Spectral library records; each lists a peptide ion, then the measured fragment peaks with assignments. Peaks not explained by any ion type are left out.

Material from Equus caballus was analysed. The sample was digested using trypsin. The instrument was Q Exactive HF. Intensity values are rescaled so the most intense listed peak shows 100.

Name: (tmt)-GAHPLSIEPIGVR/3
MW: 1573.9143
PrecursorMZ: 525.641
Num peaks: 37
110.072 79 Imm-H
112.087 3 Imm-R-NH3
158.092 10 y1-NH3
173.128 10 internal LS-CO
175.119 25 y1
183.149 43 internal PL-CO
201.123 9 internal LS
211.144 14 internal PL
230.170 38 cleaved tag
248.147 15 b3++
257.161 3 y2-NH3
259.197 3 a1
268.165 11 internal PIG
274.187 5 y2
280.166 7 internal PLS-H2O
287.191 13 b1
296.674 5 b4++
298.176 10 internal PLS
314.182 7 y3-NH3
330.234 32 a2
331.208 7 y3
353.215 3 b5++
358.229 64 b2
367.233 6 internal PIGV
387.726 12 b6-H2O++
396.732 4 b6++
427.219 3 internal SIEP
427.267 2 y4-NH3
444.292 4 y4
467.293 43 a3
495.287 100 b3
541.346 45 y5
670.388 9 y6
783.473 8 y7
870.505 34 y8
983.588 9 y9
1080.643 5 y10
Est. probability: 99%

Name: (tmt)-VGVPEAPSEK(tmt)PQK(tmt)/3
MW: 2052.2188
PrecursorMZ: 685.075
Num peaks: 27
227.102 4 internal PE
230.170 100 cleaved tag
298.139 6 internal PEA
301.243 14 a1
329.238 16 b1
376.275 25 y1
386.260 29 b2
457.333 22 a3
479.826 9 y4++
485.328 43 b3
487.306 2 y2-NH3
544.348 3 y5++
601.386 38 y3
636.389 21 y7++
671.393 4 internal PSEK(tmt)
671.908 13 y8++
679.406 3 p-NH3+++
683.425 2 a5
711.424 12 b5
726.926 9 b10++
782.460 8 b6
784.956 42 y10++
863.000 6 y12++
958.643 3 y4
1095.579 3 b9
1271.771 8 y7
1568.902 6 y10
Est. probability: 99%